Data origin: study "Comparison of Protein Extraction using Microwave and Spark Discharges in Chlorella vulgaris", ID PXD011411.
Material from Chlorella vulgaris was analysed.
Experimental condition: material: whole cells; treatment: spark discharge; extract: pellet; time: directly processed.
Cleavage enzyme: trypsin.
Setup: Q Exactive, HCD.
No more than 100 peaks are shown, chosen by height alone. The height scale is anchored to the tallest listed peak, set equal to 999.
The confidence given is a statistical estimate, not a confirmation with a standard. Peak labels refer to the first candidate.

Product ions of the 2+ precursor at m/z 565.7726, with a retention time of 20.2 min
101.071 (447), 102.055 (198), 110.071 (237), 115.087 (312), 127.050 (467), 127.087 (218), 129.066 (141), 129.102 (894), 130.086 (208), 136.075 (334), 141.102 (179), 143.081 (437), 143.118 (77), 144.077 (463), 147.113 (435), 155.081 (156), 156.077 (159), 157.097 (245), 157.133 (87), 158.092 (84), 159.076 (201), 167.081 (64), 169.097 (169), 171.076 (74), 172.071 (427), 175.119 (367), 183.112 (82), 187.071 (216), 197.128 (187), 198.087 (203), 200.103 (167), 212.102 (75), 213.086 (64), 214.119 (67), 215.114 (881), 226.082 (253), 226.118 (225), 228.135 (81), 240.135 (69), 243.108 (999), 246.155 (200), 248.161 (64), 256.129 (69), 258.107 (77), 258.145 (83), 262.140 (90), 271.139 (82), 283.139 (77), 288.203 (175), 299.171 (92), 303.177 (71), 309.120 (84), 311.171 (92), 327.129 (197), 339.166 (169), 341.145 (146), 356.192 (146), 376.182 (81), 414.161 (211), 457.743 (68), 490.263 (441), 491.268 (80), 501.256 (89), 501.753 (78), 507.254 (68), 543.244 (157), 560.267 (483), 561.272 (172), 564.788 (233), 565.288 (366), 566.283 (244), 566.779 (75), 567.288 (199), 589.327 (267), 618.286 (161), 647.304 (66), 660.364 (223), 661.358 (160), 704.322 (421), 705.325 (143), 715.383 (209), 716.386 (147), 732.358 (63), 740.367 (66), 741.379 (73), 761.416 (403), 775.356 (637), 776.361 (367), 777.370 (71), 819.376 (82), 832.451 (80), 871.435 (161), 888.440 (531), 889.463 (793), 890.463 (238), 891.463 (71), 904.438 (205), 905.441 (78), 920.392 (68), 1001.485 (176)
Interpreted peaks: 129.102 y1-H2O, 130.086 y1-NH3, 144.077 a1, 147.113 y1, 172.071 b1, 215.114 a2, 226.082 b2-NH3, 243.108 b2, 262.140 y2, 339.166 b3-NH3, 356.192 b3, 376.182 y3, 414.161 int. PSND, 543.244 y5-NH3, 560.267 y5, 561.272 y5 M+1, 647.304 y6, 704.322 y7, 705.325 y7 M+1, 775.356 y8, 776.361 y8 M+1, 777.370 y8 M+2, 888.440 y9
Suggested sequence: [Carbamidomethyl]-NALAGSPSNDK
Confidence: 0.85
Other possibilities: something unlisted - 0.15
Mods: carbamidomethylation on the N-terminus
Intensity explained: 39%
Bond coverage: 9 of 10
Protein: Uncharacterized protein (D9Q98_007998, A0A9D4YTV4)
Position in protein: 726-736